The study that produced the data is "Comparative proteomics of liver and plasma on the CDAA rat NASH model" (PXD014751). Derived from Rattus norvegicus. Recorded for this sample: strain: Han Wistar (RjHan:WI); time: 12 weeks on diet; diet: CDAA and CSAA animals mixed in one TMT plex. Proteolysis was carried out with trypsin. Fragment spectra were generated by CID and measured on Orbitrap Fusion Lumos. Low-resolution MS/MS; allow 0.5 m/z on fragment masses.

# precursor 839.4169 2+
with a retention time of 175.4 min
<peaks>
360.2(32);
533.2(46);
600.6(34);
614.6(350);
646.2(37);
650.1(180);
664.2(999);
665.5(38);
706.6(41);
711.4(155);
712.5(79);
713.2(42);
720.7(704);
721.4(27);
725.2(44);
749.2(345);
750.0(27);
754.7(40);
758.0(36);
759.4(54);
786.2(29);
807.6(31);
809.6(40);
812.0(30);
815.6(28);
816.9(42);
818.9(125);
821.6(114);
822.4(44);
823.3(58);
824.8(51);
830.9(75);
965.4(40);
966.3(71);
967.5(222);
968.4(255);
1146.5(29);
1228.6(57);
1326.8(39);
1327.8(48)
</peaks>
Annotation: {"711.4": "y6", "725.2": "b5", "967.5": "b7 +EL", "1326.8": "b10 +PYV", "664.2": "b10++", "720.7": "b11++ +I", "749.2": "b12++ +G", "614.6": "y5 or b9++", "712.5": "y6 13C"}
Interpretation: (+229.16)-ADHGDELPYVIGY
Match probability: 99%
Modified residues: a TMT 6/10/11-plex tag on the N-terminus
Intensity explained: 62%
Bond coverage: 5 of 12